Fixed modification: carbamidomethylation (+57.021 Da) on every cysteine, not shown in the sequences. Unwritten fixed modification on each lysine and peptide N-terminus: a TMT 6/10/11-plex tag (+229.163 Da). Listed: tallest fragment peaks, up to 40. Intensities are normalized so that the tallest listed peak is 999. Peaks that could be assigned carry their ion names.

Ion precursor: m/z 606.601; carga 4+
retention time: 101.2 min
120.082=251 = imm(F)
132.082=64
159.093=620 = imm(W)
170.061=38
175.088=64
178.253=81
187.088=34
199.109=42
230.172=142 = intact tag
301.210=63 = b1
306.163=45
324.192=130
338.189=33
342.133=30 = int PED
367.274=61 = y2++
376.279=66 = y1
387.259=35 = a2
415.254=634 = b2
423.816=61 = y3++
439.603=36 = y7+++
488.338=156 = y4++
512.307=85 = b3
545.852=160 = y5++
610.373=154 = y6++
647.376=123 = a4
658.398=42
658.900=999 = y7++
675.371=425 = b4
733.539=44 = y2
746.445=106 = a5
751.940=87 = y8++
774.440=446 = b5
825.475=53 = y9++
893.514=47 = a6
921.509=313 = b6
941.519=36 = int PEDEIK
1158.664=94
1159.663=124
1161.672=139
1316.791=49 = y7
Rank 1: ANPYVFWPEDEIKK
Posterior probability: 0.99
Other possibilities: n/a
Modified residues: only the fixed ones
Backbone bonds with an ion: 13 of 13
Source protein: Sulfite reductase, dissimilatory-type alpha subunit (Dhaf_0252, B8G0Q1)
Residues: 384-397
Protein's organism: Desulfitobacterium hafniense
Stretches of unproven order: none

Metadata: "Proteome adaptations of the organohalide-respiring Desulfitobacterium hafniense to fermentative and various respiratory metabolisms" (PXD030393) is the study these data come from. Sample species: Desulfitobacterium hafniense DCB-2. Recorded for this sample: strain: DCB-2; material: cells; extract: OFF-Gel peptide fraction; fraction: 03. Cleavage enzyme: trypsin. Setup: Orbitrap Fusion Lumos, HCD.